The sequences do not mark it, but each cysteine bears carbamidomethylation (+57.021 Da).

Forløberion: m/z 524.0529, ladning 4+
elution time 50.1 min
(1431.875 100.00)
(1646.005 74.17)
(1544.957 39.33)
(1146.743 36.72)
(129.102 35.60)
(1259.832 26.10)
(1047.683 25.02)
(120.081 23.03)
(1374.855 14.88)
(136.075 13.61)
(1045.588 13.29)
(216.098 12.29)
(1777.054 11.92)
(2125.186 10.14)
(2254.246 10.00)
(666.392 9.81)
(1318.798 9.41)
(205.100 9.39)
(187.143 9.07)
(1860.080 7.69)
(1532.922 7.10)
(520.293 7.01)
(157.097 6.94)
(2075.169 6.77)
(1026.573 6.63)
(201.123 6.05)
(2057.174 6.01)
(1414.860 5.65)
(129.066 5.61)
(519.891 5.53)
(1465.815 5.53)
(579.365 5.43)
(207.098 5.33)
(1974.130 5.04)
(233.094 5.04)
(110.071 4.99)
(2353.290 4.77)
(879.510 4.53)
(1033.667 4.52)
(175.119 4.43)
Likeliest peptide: TNTMTLGDIVFKRISKRI
Est. probability: 99%
Mods: none | Elemental formula: C92H161N27O26S | Monoisotopic mass: 2092.1827 Da | Error: -0.1 ppm | Share of listed intensity explained: 67% | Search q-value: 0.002 | Protein match: Fatty acid-binding protein, liver (FABP1, P07148) | Organism: Homo sapiens | Precursor neutral mass: 2092.182 Da
Fragment ions:
- imm(F), 120.081
- int. IS, 201.123
- int. TM-28, 205.100
- b2, 216.098
- int. TM, 233.094
- y8, 1047.683
- y9, 1146.743
- y10, 1259.832
- y11, 1374.855
- y12-17, 1414.860
- y12, 1431.875
- y13, 1544.957
- y14, 1646.005
- y15, 1777.054
- y16-18, 1860.080
- y17-18, 1974.130

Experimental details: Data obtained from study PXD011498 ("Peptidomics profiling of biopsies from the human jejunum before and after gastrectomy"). Source organism: Homo sapiens. Biopsies were homogenised in 6 M guanidine HCl, proteins were precipitated with 80% acetonitrile, and peptides were cleaned by HLB micro-elution SPE, then reduced and alkylated. Nano/normal-flow LC-MS/MS ran on a Q Exactive Plus with data-dependent acquisition; peptides were identified in Peaks. Conditions of this sample: material: jejunum biopsy tissue; extract: peptides, guanidine HCl homogenate, acetonitrile precipitation, HLB solid phase extraction, reduced and alkylated. A protease was not used on the sample before the peptides were measured.